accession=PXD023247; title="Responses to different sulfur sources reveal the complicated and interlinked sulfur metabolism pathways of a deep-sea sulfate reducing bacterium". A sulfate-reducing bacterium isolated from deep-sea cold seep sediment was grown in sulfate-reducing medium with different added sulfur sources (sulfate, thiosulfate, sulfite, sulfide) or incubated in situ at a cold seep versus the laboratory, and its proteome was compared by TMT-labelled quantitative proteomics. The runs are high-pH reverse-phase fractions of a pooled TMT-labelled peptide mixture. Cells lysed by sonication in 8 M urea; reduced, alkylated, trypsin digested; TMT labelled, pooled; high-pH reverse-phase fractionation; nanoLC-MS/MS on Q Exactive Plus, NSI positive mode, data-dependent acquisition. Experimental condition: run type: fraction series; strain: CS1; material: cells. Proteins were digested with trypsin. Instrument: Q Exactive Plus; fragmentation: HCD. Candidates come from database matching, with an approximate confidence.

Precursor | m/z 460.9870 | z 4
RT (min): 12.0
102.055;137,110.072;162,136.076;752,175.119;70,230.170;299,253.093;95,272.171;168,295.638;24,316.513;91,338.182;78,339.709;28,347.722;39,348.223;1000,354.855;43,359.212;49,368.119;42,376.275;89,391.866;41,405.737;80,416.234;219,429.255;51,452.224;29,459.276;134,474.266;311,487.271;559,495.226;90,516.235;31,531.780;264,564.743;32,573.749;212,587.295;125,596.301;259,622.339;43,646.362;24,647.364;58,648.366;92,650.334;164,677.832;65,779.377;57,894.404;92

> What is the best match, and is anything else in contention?
[TMT6plex]-EGAYEDHDYRK[TMT6plex]
Probability correct: 0.99

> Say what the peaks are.
102.055: imm(E)
110.072: imm(H)
136.076: imm(Y)
230.170: whole tag
253.093: DH internal
316.513: y5^3+
339.709: y3-NH3^2+
348.223: y3^2+
354.855: y6^3+
359.212: b1
368.119: DHD internal
376.275: y1
405.737: y4^2+
416.234: b2
452.224: y8^3+
459.276: a3
474.266: y5^2+
487.271: b3
516.235: b7^2+
531.780: y6^2+
564.743: b8-H2O^2+
573.749: b8^2+
587.295: y7-H2O^2+
596.301: y7^2+
622.339: a4
650.334: b4
677.832: y8^2+
779.377: b5
894.404: b6

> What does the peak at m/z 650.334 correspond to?
Identity of m/z 650.334: b4 - the first 4 residues (EGAY), charge 1+.

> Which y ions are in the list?
y1, y3, y4, y5, y6, y7 and y8.